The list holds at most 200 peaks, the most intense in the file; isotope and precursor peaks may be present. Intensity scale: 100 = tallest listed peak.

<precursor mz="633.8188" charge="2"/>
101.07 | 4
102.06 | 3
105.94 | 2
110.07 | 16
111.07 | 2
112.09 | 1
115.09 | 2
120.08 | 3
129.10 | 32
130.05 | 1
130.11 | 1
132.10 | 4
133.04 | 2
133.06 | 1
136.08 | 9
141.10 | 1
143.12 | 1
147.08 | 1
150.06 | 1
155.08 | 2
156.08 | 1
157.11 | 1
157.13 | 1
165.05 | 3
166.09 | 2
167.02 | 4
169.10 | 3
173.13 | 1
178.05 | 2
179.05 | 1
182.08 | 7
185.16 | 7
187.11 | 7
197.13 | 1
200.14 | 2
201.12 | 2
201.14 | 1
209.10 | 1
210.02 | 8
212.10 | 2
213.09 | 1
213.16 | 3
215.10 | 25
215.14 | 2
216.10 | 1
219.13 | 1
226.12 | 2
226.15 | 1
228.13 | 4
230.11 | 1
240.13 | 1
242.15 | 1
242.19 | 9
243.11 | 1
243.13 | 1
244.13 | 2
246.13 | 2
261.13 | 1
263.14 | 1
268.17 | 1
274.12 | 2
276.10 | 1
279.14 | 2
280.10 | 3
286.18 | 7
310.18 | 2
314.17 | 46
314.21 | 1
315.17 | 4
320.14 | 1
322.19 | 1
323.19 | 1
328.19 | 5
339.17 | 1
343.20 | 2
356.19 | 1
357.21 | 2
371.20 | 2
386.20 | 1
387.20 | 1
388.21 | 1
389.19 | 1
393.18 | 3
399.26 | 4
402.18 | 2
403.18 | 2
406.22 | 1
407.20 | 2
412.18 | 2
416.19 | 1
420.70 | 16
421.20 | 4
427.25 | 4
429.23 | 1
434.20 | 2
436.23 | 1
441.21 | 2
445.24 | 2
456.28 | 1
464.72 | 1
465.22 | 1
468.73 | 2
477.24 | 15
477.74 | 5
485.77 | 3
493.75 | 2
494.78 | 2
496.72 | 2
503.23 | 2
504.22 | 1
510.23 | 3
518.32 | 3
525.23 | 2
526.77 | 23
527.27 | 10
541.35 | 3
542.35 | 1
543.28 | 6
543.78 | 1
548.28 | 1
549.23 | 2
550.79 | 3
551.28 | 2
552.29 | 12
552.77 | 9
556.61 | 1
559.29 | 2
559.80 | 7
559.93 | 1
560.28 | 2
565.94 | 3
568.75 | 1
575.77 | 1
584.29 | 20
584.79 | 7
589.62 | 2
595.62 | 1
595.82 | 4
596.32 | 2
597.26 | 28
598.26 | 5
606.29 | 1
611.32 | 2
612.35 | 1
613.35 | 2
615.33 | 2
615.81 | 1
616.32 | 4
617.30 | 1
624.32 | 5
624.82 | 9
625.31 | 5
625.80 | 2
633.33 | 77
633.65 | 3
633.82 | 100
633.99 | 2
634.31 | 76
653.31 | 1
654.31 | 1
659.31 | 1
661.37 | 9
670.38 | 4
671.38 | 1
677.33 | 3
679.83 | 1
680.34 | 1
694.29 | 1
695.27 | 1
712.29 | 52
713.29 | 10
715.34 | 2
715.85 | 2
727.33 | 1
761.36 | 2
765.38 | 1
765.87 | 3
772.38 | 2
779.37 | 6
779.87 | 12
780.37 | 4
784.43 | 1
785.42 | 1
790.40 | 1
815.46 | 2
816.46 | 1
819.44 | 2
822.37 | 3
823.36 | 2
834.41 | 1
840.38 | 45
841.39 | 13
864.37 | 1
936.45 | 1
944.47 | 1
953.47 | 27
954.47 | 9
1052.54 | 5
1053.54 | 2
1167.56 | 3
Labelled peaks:
mz,ion
182.08,y1 +Y
510.23,y4 +GRD
597.26,y5 +S
712.29,y6 +D
840.38,y7 +K
420.70,y7²⁺
953.47,y8 +L
477.24,y8²⁺
1052.54,y9 +V
526.77,y9²⁺
1167.56,y10 +D
584.29,y10²⁺
215.10,b2 +VD
314.17,b3 +V
427.25,b4 +L
670.38,b6 +KD
485.77,b9²⁺ +SGR
543.28,b10²⁺ +D
695.27,y6-NH3
822.37,y7-H2O
823.36,y7-NH3
412.18,y7-NH3²⁺
936.45,y8-NH3
575.77,y10-NH3²⁺
187.11,a2
286.18,a3
399.26,a4
624.82,parent-H2O²⁺
633.82,parent²⁺
185.16,int(VL-CO)
213.16,int(VL)
242.19,int(LK)
244.13,int(KD)
328.19,int(DVL)
357.21,int(LKD)
456.28,int(DVLK)
112.09,immonium R-NH3
136.08,immonium Y
315.17,b3 iso1
421.20,y7²⁺ iso1
477.74,y8²⁺ iso1
527.27,y9²⁺ iso1
543.78,b10²⁺ iso1
584.79,y10²⁺ iso1
625.31,parent-H2O²⁺ iso1
671.38,b6 iso1
713.29,y6 iso1
841.39,y7 iso1
954.47,y8 iso1
1053.54,y9 iso1
Candidate: VDVLKDSGRDY (confidence 99%)
Formula: C54H87N15O20
Calculated mass: 1265.6252 Da
Mass error: -1.7 ppm
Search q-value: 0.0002
Species: Homo sapiens
Neutral mass: 1265.623 Da
Order not shown by the fragments: G8-R9

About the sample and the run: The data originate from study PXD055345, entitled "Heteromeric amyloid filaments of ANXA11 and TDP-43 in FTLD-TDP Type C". The origin of the sample is Homo sapiens. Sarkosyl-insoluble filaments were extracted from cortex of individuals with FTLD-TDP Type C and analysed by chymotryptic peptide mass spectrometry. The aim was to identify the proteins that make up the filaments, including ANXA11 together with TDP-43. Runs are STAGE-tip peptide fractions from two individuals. Recorded for this sample: material: prefrontal cortex, sarkosyl-insoluble filament extract; clinical group: FTLD-TDP type C; extract: sarkosyl-insoluble, chymotrypsin digest; fraction: 1. Digestion protease: chymotrypsin. Instrument: Q Exactive Plus; fragmentation: HCD.